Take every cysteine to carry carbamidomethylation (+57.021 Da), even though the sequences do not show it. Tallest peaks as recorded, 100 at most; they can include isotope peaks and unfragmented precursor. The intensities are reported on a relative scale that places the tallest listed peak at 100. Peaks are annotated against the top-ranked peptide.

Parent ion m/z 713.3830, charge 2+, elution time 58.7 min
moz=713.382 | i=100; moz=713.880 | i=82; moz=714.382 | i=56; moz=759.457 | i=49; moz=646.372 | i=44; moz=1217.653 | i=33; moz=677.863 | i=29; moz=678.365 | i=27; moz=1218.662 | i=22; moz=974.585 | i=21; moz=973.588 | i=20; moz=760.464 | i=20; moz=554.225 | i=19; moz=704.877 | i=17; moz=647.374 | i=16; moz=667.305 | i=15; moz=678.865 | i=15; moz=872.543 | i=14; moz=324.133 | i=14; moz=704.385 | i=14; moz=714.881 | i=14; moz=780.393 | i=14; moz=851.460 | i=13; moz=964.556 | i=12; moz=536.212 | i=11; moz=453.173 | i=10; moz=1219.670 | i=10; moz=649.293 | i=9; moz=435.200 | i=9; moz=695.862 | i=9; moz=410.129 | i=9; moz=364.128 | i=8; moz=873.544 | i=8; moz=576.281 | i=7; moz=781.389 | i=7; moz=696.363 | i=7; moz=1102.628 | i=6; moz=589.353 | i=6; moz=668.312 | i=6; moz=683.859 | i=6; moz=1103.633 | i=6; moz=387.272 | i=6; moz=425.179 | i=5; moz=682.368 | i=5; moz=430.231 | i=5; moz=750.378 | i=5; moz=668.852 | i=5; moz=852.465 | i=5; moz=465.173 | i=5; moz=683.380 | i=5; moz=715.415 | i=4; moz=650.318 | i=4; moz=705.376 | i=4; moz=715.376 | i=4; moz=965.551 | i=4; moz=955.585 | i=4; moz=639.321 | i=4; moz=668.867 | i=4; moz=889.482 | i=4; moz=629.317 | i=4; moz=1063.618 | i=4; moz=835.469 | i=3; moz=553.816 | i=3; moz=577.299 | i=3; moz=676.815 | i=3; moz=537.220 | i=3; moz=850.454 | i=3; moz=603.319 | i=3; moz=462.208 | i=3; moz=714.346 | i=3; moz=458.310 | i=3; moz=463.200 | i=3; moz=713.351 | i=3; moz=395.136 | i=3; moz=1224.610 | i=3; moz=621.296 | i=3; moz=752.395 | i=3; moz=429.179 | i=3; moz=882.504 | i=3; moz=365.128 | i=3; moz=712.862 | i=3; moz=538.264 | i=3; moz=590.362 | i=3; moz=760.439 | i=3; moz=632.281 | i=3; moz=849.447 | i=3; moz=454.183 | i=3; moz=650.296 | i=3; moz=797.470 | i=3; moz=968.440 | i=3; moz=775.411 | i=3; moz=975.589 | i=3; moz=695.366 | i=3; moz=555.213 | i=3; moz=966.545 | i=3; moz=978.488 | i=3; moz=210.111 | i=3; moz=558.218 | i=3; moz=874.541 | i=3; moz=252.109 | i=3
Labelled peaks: 324.13 -> b3 | 425.18 -> a4 | 453.17 -> b4 | 458.31 -> y4 | 536.21 -> b5-H2O | 537.22 -> b5-H2O 13C | 554.23 -> b5 | 589.35 -> y5 | 646.37 -> y6 | 647.37 -> y6 13C | 649.29 -> b6-H2O | 650.30 -> b6-H2O 13C | 667.31 -> b6 | 668.31 -> b6 13C | 668.85 -> y12-H2O^2+ | 677.86 -> y12^2+ | 678.37 -> y12^2+ 13C | 678.87 -> y12^2+ 13C2 | 704.39 -> parent-H2O^2+ | 704.88 -> parent-NH3^2+ | 705.38 -> parent-NH3^2+ 13C | 713.38 -> parent^2+ | 713.88 -> parent^2+ 13C | 714.38 -> parent^2+ 13C2 | 714.88 -> parent^2+ 13C3 | 752.40 -> a7 | 759.46 -> y7 | 760.46 -> y7 13C | 780.39 -> b7 | 781.39 -> b7 13C | 872.54 -> y8 | 873.54 -> y8 13C | 874.54 -> y8 13C2 | 955.59 -> y9-H2O | 968.44 -> b9 | 973.59 -> y9 | 974.59 -> y9 13C | 975.59 -> y9 13C2 | 1102.63 -> y10 | 1103.63 -> y10 13C | 1217.65 -> y11 | 1218.66 -> y11 13C | 1219.67 -> y11 13C2
Suggested sequence: AHDETILGMGLIR [0.99]
Modified residues: none
Chemical formula: C61H104N18O19S
Calculated monoisotopic mass: 1424.7446 Da
Precursor mass error: +4.8 ppm
Cleavages seen: 9 of 12

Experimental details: Sampled organism(s): Adineta vaga. Sample conditions: material: whole animal soluble protein extract. The protease here was trypsin. Acquisition was done on timsTOF Pro.